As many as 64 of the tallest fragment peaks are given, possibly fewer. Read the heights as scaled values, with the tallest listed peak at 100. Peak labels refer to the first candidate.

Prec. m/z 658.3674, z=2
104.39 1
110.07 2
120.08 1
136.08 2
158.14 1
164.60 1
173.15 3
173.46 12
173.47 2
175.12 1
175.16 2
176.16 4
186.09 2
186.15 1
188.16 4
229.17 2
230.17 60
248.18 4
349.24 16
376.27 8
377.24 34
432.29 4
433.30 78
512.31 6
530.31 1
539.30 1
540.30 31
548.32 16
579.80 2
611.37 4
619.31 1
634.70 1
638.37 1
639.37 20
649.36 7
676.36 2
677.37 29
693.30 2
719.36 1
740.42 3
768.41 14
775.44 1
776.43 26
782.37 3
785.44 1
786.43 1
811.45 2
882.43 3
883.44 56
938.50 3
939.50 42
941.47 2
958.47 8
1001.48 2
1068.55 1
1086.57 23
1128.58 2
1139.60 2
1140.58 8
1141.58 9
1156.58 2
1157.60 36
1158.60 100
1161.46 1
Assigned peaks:
* 433.30 = y2
* 230.17 = intact tag
* 883.44 = b5
* 939.50 = y6
* 377.24 = b1
* 540.30 = b2
* 677.37 = y4
* 776.43 = y5
* 639.37 = b3
* 548.32 = y3
* 349.24 = a1
* 768.41 = b4
* 376.27 = y1
* 649.36 = parent-H2O^2+
* 512.31 = a2
* 611.37 = a3
* 740.42 = a4
* 136.08 = Y immonium
* 120.08 = F immonium
* 530.31 = y3-H2O
Rank 1: [TMT6plex]-FYVQ[Deamidated]DGK[TMT6plex]
Assignment confidence: near certain, 99%
PTMs: a TMT 6/10/11-plex tag on the N-terminus, deamidation on Q4 and a TMT 6/10/11-plex tag on K7 | Elemental formula: C56[13C]8H96N10[15N]2O17 | Monoisotopic mass: 1314.7225 Da | Precursor error: -1.7 ppm | Explained intensity: 63% | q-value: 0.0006 | Protein's organism: Chaetomium thermophilum | Neutral mass: 1314.720 Da | Order taken from the database: none

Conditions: Organism(s): Thermochaetoides thermophila. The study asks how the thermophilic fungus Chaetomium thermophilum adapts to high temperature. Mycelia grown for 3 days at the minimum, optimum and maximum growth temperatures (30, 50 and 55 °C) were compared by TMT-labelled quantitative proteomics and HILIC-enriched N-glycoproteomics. Recorded for this sample: strain: CGMCC 3.17990; material: mycelium; medium: CCM medium; time: 3 days growth; temperature: 30, 50 and 55 °C mixed in one TMT set; fraction: 15. Digestion: trypsin. Spectra were acquired by HCD fragmentation; the instrument was Q Exactive Plus.